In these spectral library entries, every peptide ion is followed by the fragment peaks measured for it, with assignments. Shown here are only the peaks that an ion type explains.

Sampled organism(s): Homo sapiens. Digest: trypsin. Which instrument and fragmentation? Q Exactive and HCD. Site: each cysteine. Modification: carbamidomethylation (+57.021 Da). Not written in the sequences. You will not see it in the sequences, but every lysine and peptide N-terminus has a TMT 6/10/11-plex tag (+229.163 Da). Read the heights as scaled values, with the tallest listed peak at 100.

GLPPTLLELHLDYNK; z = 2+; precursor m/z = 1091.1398
110.072	18	imm(H)
230.171	86	intact tag
259.197	10	a1
287.192	62	b1
296.162	6	int PPT
372.281	80	a2
376.277	33	y1
400.276	100	b2
409.246	10	int LPPT
490.318	15	y2
497.332	8	b3
522.328	12	int PPTLL
651.373	19	int PPTLLE
653.382	50	y3
695.432	11	b5
768.410	30	y4
808.517	11	b6
881.495	30	y5
891.506	38	y13(2+)
1018.555	36	y6
1050.645	18	b8
1131.639	23	y7
1163.723	14	b9
1260.672	14	y8
1373.767	12	y9
1528.895	10	b12
1684.937	11	y12
1782.005	23	y13
How sure: confident, 99%